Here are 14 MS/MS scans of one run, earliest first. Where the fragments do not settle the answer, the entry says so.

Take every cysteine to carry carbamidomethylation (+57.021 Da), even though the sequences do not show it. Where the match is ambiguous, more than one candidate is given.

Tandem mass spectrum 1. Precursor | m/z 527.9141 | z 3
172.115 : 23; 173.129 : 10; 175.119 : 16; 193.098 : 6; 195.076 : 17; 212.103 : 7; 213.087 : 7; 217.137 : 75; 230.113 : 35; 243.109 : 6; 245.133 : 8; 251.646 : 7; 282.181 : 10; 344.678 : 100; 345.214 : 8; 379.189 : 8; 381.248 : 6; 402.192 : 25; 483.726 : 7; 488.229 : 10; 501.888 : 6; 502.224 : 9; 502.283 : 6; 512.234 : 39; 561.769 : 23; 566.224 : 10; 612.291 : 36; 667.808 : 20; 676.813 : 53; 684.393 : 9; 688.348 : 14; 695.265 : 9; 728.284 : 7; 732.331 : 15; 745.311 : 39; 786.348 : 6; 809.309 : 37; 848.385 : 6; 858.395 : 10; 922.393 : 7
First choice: TQETVGYN(+0.98)GEGNRR
Est. probability: 99%
Precursor mass error: +1.6 ppm
Peak assignments: y1 at 175.119, b2-18 at 212.103, b2-17 at 213.087, b2 at 230.113, y4(2+) at 251.646, y6(2+) at 344.678, y7(2+) at 402.192, y8(2+) at 483.726, y4 at 502.283, y9(2+) at 512.234, y10(2+) at 561.769, y11(2+) at 612.291, y12-18(2+) at 667.808, y12(2+) at 676.813, y6 at 688.348, y13-17(2+) at 732.331, y7-17 at 786.348

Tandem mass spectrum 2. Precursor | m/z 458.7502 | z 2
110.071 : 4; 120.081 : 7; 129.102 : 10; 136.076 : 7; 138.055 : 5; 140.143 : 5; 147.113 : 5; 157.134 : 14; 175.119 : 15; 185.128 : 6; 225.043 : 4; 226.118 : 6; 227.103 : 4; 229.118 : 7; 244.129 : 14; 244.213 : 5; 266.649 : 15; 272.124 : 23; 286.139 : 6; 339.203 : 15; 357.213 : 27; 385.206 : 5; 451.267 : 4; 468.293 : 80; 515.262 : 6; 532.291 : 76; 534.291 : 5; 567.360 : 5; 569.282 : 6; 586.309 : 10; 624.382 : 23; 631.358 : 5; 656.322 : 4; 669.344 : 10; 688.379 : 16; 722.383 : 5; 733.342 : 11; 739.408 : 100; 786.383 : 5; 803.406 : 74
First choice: IN(+0.98)GVPLM(+15.99)R
Est. probability: 99%
Precursor mass error: +1.2 ppm
Peak assignments: y1 at 175.119, b2 at 229.118, y4(2+) at 266.649, int. N(+0.98)GV at 272.124, b3 at 286.139, a4 at 357.213, b4 at 385.206, y4-64 at 468.293, y4-17 at 515.262, y4 at 532.291, y5-64 at 567.360, y6-64 at 624.382, y5 at 631.358, y6 at 688.379, y7-64 at 739.408, y7-17 at 786.383, y7 at 803.406

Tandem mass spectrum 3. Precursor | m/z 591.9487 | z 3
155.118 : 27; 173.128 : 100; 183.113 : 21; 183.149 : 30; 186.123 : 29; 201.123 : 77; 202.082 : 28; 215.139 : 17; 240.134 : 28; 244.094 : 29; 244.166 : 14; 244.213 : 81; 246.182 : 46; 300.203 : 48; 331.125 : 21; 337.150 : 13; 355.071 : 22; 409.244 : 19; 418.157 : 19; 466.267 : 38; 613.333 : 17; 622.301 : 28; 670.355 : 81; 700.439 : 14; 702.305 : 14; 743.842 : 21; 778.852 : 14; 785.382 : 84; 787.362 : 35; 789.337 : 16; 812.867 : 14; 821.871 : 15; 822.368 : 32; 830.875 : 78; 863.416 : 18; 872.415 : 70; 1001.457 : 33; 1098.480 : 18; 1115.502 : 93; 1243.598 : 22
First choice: LSSNEKNESN(+0.98)GFGYVK
Est. probability: 99%
Precursor mass error: +1.4 ppm
Peak assignments: a2 at 173.128, b2-18 at 183.113, b2 at 201.123, int. SN at 202.082, int. NE at 244.094, y2 at 246.182, int. SNE at 331.125, y3 at 409.244, int. SSNE at 418.157, y4 at 466.267, y5 at 613.333, y11(2+) at 622.301, y6 at 670.355, y13(2+) at 743.842, y14-17(2+) at 778.852, y7 at 785.382, y14(2+) at 787.362, y15-18(2+) at 821.871, y15-17(2+) at 822.368, y15(2+) at 830.875, y8 at 872.415, y9 at 1001.457, y10-17 at 1098.480, y10 at 1115.502, y11 at 1243.598

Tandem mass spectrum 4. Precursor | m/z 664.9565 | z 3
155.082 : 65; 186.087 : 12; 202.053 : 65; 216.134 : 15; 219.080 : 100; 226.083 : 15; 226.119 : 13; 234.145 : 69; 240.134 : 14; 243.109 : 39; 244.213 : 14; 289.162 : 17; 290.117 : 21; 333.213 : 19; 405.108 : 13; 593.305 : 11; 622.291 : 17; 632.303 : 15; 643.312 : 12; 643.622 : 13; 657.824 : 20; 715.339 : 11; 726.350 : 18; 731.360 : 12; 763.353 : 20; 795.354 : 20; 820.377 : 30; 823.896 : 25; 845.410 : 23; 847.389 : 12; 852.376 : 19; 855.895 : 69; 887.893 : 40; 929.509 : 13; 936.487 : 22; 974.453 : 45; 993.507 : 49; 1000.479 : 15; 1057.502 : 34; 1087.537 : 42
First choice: AM(+15.99)ANCDEKGPLM(+31.99)MYVSK
Est. probability: 45%
Other contenders: AM(+15.99)ANCDEKGPLMM(+31.99)YVSK (confidence 40%)
Peak assignments under the best match: b2-64 at 155.082, y2-18 at 216.134, b2 at 219.080, b3-64 at 226.119, y2 at 234.145, b3 at 290.117, y3 at 333.213, int. CDE at 405.108, y10(2+) at 593.305, prec-64(3+) at 643.622, y11(2+) at 657.824, y12(2+) at 715.339, y13(2+) at 795.354, y14(2+) at 852.376, y15(2+) at 887.893, y8 at 1000.479, y9 at 1057.502

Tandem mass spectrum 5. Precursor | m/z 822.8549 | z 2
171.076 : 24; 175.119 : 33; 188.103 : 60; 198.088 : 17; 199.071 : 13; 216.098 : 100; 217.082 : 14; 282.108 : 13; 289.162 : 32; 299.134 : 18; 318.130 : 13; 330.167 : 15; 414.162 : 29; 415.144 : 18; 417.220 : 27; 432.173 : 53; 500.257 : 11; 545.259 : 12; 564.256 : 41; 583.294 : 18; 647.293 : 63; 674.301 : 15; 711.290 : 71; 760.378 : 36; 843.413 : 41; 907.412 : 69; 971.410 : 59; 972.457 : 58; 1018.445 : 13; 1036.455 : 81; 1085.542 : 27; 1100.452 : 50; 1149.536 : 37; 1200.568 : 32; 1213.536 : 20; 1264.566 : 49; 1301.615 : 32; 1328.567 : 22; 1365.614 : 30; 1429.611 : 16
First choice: NTTDLEM(+15.99)IMM(+31.99)QNR
Est. probability: 40%
Other contenders: NTTDLEM(+15.99)IM(+31.99)MQNR (confidence 35%); NTTDLEMIM(+31.99)M(+15.99)QNR (confidence 10%)
Peak assignments under the best match: y1 at 175.119, a2 at 188.103, b2-18 at 198.088, b2-17 at 199.071, b2 at 216.098, int. TD at 217.082, y2 at 289.162, b3-18 at 299.134, int. TTD at 318.130, int. TDL at 330.167, b4-18 at 414.162, b4-17 at 415.144, y3 at 417.220, b4 at 432.173, b5 at 545.259, b6 at 674.301, y5 at 711.290, y7-64 at 907.412, y7 at 971.410, y8-64 at 1036.455, y8 at 1100.452, y9-64 at 1149.536, y9 at 1213.536, y10-64 at 1264.566, y10 at 1328.567, y11-64 at 1365.614, y11 at 1429.611

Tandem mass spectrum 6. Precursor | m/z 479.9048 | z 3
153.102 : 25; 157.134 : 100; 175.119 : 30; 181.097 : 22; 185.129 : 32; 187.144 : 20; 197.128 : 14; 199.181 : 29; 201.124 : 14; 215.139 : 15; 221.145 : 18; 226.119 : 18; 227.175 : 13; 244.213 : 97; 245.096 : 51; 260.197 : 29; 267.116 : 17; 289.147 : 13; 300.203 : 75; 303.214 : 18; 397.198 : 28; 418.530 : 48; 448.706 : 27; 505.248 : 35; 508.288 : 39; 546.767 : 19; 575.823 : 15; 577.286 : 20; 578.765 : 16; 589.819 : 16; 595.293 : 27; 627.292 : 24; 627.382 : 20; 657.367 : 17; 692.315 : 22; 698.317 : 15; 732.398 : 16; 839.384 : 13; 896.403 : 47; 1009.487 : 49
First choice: ALPM(+15.99)LGFN(+0.98)CNKR
Est. probability: 98%
Precursor mass error: +1.5 ppm
Peak assignments: a2 at 157.134, y1 at 175.119, b2 at 185.129, y4(2+) at 289.147, y2 at 303.214, y10(3+) at 418.530, y7(2+) at 448.706, y8(2+) at 505.248, y9-64(2+) at 546.767, y4 at 577.286, y9(2+) at 578.765, y10-64(2+) at 595.293, y10(2+) at 627.292, y5 at 692.315, y6 at 839.384, y7 at 896.403, y8 at 1009.487

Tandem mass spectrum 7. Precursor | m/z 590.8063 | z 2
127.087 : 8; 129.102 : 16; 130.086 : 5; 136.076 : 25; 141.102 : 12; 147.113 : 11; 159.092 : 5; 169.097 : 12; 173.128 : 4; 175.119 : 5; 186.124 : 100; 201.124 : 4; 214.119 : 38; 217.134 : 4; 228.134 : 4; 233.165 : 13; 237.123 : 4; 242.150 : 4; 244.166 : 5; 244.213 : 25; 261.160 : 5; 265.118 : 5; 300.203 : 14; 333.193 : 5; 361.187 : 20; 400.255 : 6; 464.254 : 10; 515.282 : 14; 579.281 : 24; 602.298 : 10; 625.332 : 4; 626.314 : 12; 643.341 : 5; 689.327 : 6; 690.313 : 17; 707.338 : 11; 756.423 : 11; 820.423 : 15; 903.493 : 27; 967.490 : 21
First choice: NVFLQN(+0.98)GM(+15.99)LK
Est. probability: 99%
Precursor mass error: +1.9 ppm
Peak assignments: y1-18 at 129.102, y1-17 at 130.086, y1 at 147.113, a2 at 186.124, b2 at 214.119, int. FL-28 at 233.165, int. LQ at 242.150, int. FL at 261.160, a3 at 333.193, b3 at 361.187, y4-64 at 400.255, y4 at 464.254, y5-64 at 515.282, y5 at 579.281, y6-64 at 643.341, y6-17 at 690.313, y6 at 707.338, y7-64 at 756.423, y7 at 820.423, y8-64 at 903.493, y8 at 967.490

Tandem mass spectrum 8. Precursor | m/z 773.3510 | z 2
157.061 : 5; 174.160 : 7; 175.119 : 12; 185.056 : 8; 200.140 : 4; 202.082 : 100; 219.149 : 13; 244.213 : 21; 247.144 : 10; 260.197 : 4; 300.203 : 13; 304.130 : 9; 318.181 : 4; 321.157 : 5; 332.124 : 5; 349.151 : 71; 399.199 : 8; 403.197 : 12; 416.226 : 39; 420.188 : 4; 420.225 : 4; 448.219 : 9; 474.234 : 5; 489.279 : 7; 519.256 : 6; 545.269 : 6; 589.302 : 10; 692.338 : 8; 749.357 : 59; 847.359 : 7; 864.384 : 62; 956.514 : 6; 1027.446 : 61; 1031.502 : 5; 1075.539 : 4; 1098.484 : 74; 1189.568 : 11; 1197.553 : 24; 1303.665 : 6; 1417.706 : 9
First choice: SNFVAYN(+0.98)GFEPSGR
Est. probability: 99%
Precursor mass error: -1.4 ppm
Peak assignments: y1 at 175.119, b2-17 at 185.056, b2 at 202.082, int. FV-28 at 219.149, int. FV at 247.144, int. FVA at 318.181, a3 at 321.157, b3-17 at 332.124, b3 at 349.151, y4-17 at 399.199, y4 at 416.226, a4 at 420.225, b4 at 448.219, b5 at 519.256, y5 at 545.269, y6 at 692.338, y7 at 749.357, y8-17 at 847.359, y8 at 864.384, y9 at 1027.446, y10 at 1098.484, y11 at 1197.553

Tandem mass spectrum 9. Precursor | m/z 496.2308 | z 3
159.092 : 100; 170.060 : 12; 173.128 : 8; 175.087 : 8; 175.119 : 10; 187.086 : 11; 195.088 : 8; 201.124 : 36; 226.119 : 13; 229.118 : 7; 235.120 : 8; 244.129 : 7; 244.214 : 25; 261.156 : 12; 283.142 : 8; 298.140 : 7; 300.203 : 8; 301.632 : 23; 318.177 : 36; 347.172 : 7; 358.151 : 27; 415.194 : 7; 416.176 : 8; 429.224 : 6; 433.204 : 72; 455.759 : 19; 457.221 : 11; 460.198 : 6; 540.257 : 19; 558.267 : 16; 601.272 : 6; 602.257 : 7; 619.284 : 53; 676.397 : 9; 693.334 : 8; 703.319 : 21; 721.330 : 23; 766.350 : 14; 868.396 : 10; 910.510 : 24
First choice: YGHVTYFWN(+0.98)GNK
Est. probability: 99%
Precursor mass error: +1.9 ppm
Peak assignments: imm. W at 159.092, int. VT-28 at 173.128, int. GH at 195.088, int. VT at 201.124, y2-17 at 244.129, y2 at 261.156, y5-17(2+) at 301.632, y3 at 318.177, b3 at 358.151, y4-18 at 415.194, y4-17 at 416.176, a4 at 429.224, y4 at 433.204, b4 at 457.221, b5-18 at 540.257, b5 at 558.267, y5-17 at 602.257, y5 at 619.284, a6 at 693.334, b6-18 at 703.319, b6 at 721.330, y6 at 766.350, b7 at 868.396

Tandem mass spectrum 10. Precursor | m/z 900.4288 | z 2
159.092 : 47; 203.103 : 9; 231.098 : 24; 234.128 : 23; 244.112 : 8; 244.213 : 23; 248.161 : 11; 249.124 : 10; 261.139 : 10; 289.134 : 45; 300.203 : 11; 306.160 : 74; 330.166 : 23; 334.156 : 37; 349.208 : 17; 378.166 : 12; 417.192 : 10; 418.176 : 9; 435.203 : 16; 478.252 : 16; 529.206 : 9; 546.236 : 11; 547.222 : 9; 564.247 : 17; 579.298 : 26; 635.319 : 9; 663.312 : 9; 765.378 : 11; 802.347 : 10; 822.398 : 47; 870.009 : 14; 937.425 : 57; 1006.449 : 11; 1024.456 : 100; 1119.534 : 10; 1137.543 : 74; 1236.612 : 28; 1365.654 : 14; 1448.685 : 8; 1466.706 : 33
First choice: WFTEVLSN(+0.98)GWTETTK
Est. probability: 99%
Precursor mass error: +0.9 ppm
Peak assignments: imm. W at 159.092, int. TT at 203.103, int. TE at 231.098, y2 at 248.161, int. FT at 249.124, a2 at 306.160, int. TEV at 330.166, b2 at 334.156, y3 at 349.208, int. FTE at 378.166, b3-18 at 417.192, b3 at 435.203, y4 at 478.252, b4-18 at 546.236, b4 at 564.247, y5 at 579.298, a5 at 635.319, b5 at 663.312, y6 at 765.378, y7 at 822.398, y8 at 937.425, y9-18 at 1006.449, y9 at 1024.456, y10-18 at 1119.534, y10 at 1137.543, y11 at 1236.612, y12 at 1365.654, y13-18 at 1448.685, y13 at 1466.706

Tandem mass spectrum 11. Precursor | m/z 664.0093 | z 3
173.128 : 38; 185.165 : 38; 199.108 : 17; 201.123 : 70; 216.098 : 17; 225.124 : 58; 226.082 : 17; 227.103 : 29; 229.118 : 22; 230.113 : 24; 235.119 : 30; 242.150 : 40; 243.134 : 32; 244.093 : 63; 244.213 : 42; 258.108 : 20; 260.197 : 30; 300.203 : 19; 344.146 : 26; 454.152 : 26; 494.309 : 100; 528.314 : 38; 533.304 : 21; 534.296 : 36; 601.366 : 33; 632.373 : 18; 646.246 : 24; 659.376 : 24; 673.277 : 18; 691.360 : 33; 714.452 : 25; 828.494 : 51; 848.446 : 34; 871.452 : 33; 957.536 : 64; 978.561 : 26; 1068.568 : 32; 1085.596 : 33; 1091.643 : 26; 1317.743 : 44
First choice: N(+0.98)QAETQPELEELLPHIK
Est. probability: 85%
Other contenders: NQ(+0.98)AETQPELEELLPHIK (confidence 5%)
Precursor mass error: +0.3 ppm
Peak assignments under the best match: a2 at 216.098, b2-18 at 226.082, b2 at 244.093, y2 at 260.197, y4 at 494.309, y11(2+) at 659.376, b6 at 673.277, y8 at 978.561, y9 at 1091.643, y11 at 1317.743

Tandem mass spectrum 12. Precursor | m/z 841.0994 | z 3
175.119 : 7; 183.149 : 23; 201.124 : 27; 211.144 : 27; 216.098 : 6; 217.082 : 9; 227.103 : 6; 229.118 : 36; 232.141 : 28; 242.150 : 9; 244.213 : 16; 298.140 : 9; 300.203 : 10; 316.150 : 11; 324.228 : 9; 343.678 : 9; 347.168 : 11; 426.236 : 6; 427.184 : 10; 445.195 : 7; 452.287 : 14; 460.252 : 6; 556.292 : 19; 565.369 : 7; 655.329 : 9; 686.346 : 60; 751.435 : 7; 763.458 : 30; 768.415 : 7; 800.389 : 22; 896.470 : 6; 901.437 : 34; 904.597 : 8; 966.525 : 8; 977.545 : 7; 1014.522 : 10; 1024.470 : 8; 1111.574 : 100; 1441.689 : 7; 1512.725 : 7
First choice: VESEPLIQLADNTPLTNPEIN(+0.98)GR
Est. probability: 99%
Precursor mass error: +2.2 ppm
Peak assignments: y1 at 175.119, int. PL-28 at 183.149, a2 at 201.124, int. PL at 211.144, int. NT at 216.098, int. ES at 217.082, int. EP at 227.103, b2 at 229.118, y2 at 232.141, int. IQ at 242.150, b3-18 at 298.140, b3 at 316.150, int. PLI at 324.228, y6(2+) at 343.678, y3 at 347.168, int. NTPL at 426.236, b4-18 at 427.184, b4 at 445.195, int. PLIQ at 452.287, y4 at 460.252, y10(2+) at 556.292, int. PLIQL at 565.369, b6 at 655.329, y6 at 686.346, b7 at 768.415, y7 at 800.389, b8 at 896.470, y8 at 901.437, y9 at 1014.522, y10 at 1111.574, y13 at 1441.689, y14 at 1512.725

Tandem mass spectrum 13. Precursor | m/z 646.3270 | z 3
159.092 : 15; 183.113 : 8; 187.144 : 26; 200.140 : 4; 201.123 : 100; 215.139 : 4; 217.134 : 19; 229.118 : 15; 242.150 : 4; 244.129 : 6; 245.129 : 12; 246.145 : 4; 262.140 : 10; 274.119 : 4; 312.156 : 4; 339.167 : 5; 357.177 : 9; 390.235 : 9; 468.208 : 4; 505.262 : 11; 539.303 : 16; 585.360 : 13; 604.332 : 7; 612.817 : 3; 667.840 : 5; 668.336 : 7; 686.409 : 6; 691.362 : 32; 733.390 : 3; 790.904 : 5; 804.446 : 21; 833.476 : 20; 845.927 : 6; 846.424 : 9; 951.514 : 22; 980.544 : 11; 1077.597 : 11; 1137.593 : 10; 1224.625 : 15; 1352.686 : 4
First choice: DLQN(+0.98)LQSWFISVDKDK
Est. probability: 98%
Precursor mass error: +0.7 ppm
Peak assignments: imm. W at 159.092, a2 at 201.123, b2 at 229.118, int. LQ at 242.150, y2-18 at 244.129, y2 at 262.140, int. SW at 274.119, b3-18 at 339.167, b3 at 357.177, y3 at 390.235, y4 at 505.262, y5 at 604.332, y10(2+) at 612.817, y11-18(2+) at 667.840, y11-17(2+) at 668.336, y6 at 691.362, y12(2+) at 733.390, y13(2+) at 790.904, y7 at 804.446, y14-18(2+) at 845.927, y14-17(2+) at 846.424, y8 at 951.514, y9 at 1137.593, y10 at 1224.625, y11 at 1352.686

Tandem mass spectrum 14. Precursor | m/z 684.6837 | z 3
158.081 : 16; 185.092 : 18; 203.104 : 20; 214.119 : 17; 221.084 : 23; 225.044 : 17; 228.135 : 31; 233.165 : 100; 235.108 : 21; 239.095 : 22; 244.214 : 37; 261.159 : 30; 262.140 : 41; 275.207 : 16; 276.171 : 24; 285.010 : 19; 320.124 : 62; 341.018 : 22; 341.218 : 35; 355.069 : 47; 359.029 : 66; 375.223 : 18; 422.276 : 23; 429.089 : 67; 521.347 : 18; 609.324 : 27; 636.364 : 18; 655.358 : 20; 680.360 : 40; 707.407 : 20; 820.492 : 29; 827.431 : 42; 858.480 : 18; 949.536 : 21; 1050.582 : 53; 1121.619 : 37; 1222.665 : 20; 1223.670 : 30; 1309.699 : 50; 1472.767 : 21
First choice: IFN(+0.98)GFYSTATELADVFKK
Est. probability: 90%
Precursor mass error: +2.0 ppm
Peak assignments: a2 at 233.165, b2 at 261.159, y2 at 275.207, int. FN(+0.98)G at 320.124, y3 at 422.276, y4 at 521.347, y12(2+) at 655.358, y6 at 707.407, y7 at 820.492, y8 at 949.536, y9 at 1050.582, y10 at 1121.619, y11 at 1222.665, y11 isotope at 1223.670, y12 at 1309.699, y13 at 1472.767

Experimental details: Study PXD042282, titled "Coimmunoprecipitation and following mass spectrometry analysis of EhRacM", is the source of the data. In terms of species, the sample is from Entamoeba histolytica HM-1:IMSS. Recorded for this sample: strain: HM-1:IMSS; material: trophozoites; genotype: HA-EhRacM overexpression; treatment: DSP crosslinking; medium: BIS medium; extract: anti-HA co-immunoprecipitation eluate. The peptides come from proteins digested with trypsin. Source instrument: Orbitrap Fusion Lumos.